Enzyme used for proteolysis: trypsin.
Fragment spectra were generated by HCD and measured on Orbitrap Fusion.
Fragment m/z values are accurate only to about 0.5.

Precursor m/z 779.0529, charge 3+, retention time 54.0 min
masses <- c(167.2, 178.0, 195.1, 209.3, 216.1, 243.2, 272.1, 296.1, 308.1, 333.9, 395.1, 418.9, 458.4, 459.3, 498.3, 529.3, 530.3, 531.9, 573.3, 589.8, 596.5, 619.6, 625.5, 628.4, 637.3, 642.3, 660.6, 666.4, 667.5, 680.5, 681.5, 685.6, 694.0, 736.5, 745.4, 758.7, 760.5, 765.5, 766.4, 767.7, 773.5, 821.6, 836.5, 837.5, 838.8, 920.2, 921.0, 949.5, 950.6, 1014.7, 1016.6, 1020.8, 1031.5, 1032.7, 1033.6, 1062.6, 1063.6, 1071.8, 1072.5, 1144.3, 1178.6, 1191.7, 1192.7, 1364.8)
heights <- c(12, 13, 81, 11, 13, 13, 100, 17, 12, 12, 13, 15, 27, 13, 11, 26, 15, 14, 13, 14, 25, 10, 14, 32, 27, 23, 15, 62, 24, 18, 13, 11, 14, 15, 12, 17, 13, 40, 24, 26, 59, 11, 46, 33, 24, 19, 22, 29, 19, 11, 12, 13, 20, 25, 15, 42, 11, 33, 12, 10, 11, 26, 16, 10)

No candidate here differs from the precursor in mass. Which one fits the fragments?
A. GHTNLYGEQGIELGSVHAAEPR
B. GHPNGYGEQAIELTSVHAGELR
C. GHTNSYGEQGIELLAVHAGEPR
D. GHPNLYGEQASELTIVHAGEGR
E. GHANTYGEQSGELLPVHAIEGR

Candidate C, GHTNSYGEQGIELLAVHAGEPR. The matched b and y ions number 7 for A, 2 for B, 26 for C, 5 for D and 1 for E.

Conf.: 0.99
Marked peaks:
ion	m/z
y2	272.1
b2	195.1
y6	666.4
parent-H2O^3+	773.5
y8	836.5
y10	1062.6
y7	765.5
b12-H2O^2+	628.4
y9	949.5
y4	458.4
b12^2+	637.3
y5	529.3
y11	1191.7
y11^2+	596.5
b20^2+	1032.7
y6 isotope	667.5
y16^2+	838.8
y7 isotope	766.4
b6-H2O	642.3
b10	1031.5
y9 isotope	950.6
y17^2+	920.2
b3	296.1
y11 isotope	1192.7
y8^2+	418.9
y14-H2O^2+	736.5
y10^2+	531.9
b13^2+	694.0
y19^2+	1020.8
y6^2+	333.9
y14^2+	745.4
a2	167.2
y10 isotope	1063.6